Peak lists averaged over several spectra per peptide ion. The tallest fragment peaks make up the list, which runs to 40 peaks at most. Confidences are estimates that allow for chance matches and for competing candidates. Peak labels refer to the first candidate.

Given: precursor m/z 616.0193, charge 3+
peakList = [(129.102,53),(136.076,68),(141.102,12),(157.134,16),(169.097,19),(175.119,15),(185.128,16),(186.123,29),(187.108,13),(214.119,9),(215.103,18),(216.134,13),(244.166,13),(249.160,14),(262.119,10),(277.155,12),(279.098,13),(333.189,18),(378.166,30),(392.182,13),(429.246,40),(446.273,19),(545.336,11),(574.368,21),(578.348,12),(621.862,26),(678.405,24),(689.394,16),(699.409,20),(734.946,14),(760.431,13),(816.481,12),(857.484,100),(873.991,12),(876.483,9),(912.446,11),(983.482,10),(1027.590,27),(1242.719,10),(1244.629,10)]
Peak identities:
  175.119 y1
  333.189 y3
  446.273 y4
  574.368 y5
  689.394 y6
  760.431 y7
  857.484 y8
  429.246 y8^2
  1027.590 y10
  578.348 y11^2
  1242.719 y12
  621.862 y12^2
  678.405 y13^2
  734.946 y14^2
  816.481 y15^2
  873.991 y16^2
  215.103 b2
  378.166 b3
  876.483 b8
  187.108 a2
  141.102 PA-CO internal
  169.097 PA internal
  186.123 KG internal
  216.134 SK internal
  249.160 YL-CO internal
  277.155 YL internal
  279.098 DY internal
  392.182 DYL internal
  136.076 imm(Y)
Assignment: VDYLISKGIPADKISAR - 0.99
Calculated monoisotopic mass: 1845.0360 Da
Intensity explained: 78%
Bonds covered: 15 of 16
Taxon: Escherichia coli
Order not fixed by the main ion series: S15-A16

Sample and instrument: The origin of the sample is Escherichia coli. Fragmentation technique: HCD.